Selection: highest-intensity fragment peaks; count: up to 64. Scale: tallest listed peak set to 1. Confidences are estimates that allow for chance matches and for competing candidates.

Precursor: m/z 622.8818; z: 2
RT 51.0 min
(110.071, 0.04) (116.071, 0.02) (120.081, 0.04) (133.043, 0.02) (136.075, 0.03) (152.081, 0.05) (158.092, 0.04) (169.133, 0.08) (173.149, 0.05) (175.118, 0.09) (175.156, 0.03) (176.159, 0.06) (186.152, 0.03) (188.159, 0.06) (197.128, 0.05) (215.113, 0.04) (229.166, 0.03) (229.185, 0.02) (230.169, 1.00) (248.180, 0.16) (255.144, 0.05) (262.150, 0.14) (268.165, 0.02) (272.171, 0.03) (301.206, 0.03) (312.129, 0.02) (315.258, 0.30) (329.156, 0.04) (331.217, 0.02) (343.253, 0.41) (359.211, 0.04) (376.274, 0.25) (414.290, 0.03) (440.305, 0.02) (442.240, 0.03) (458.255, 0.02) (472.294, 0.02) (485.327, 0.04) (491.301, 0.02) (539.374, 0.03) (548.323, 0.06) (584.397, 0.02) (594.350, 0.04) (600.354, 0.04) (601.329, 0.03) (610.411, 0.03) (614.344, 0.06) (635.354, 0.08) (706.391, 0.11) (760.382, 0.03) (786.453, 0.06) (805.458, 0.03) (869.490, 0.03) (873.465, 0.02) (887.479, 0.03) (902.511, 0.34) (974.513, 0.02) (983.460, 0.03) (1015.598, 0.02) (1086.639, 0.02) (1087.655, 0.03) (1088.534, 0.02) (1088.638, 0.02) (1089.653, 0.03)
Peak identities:
230.169: intact tag
268.165: PVA internal
315.258: a1
343.253: b1
376.274: y1
440.305: b2
491.301: y2
539.374: b3
548.323: y3
610.411: b4
635.354: y4
706.391: y5
805.458: y6
869.490: b7
902.511: y7
Matches:
1. (tmt)-LPVASGDK(tmt)	99%
Modifications: a TMT 6/10/11-plex tag on the N-terminus and a TMT 6/10/11-plex tag on K8 | Elemental formula: C50[13C]8H99N11[15N]2O16 | Intensity explained: 58% | Bonds covered: 7 of 7 | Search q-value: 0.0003 | Measured neutral mass: 1243.749 Da

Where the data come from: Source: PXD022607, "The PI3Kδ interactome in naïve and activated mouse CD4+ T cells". organism=Mus musculus. Sample details: material: CD4+ T cell blasts; extract: streptavidin affinity purification; mixed: p110δ-AviTag vs control pull-down, unstimulated vs TCR-stimulated. Proteolytic enzyme: trypsin. Mass spectrometer: Q Exactive Plus. Fragmentation method: HCD.